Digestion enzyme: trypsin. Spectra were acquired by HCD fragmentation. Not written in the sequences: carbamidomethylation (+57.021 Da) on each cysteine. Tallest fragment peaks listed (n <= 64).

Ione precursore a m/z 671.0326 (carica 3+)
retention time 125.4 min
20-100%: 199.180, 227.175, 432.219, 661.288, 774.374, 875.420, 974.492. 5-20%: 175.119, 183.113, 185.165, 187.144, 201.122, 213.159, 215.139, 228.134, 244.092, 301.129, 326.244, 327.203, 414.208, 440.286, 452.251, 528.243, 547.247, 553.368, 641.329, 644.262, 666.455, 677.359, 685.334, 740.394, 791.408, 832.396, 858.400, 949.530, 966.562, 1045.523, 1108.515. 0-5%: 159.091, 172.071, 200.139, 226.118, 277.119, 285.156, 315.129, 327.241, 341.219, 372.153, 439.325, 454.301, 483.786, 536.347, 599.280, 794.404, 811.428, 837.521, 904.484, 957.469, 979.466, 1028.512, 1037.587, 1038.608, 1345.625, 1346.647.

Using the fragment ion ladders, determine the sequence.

The precursor ion at m/z 671.0326 carries charge 3+, so its neutral mass is 2010.076 Da.

y series, C-terminal residue first, counted from water plus a proton (19.018):
y1 175.119: +156.101 = R
y3 432.219: +257.100 = a gap that may be A + W, or C(+57.02) + P, or E + Q (this step gives no order)
y4 547.247: +115.028 = D
y5 661.288: +114.041 = N
y6 774.374: +113.086 = L/I
y7 875.420: +101.046 = T
y8 974.492: +99.072 = V
y9 1045.523: +71.031 = A
y ion 1345.625: +300.102 = an open gap
From the last y ion to the intact peptide (MH+): 665.46 = an open gap

Stepping through the b ions from the N-terminus, beginning from a proton (1.007):
b2 227.175: +226.168 = tentatively L/I + L/I
b3 326.244: +99.069 = V
b4 439.325: +113.081 = L/I
b5 553.368: +114.043 = N
b6 666.455: +113.087 = L/I
b8 837.521: +171.066 = a gap that may be G + N (this step gives no order)
b9 966.562: +129.041 = E

From these steps alone: [226.168 Da]VLNL[171.066 Da]EAVTLND[257.100 Da]R. Each L may be isoleucine.

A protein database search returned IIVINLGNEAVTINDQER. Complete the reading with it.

- II: calculated 226.168, observed 226.168
- GN: calculated 171.064, observed 171.066
- QE: calculated 257.101, observed 257.100
Peptide mass: 2010.075 Da (calculated).

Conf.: very high
Marked peaks:
175.119 y1+ +R
432.219 y3+ +QE
547.247 y4+ +D
661.288 y5+ +N
774.374 y6+ +I
875.420 y7+ +T
974.492 y8+ +V
1045.523 y9+ +A
1345.625 y12+ +GNE
227.175 b2+ +II
326.244 b3+ +V
439.325 b4+ +I
553.368 b5+ +N
666.455 b6+ +L
837.521 b8+ +GN
966.562 b9+ +E
414.208 y3-H2O+
644.262 y5-NH3+
858.400 y7-NH3+
957.469 y8-NH3+
536.347 b5-NH3+
949.530 b9-NH3+
199.180 a2+
172.071 GN internal
183.113 VT-H2O internal
185.165 IV-CO internal
187.144 TI-CO internal
200.139 IN-CO internal
201.122 VT internal
213.159 IV internal
215.139 TI internal
228.134 IN internal
244.092 NE internal
285.156 NLG internal
315.129 NEA internal
327.203 VIN internal
341.219 INL internal
372.153 GNEA internal
440.286 IVIN internal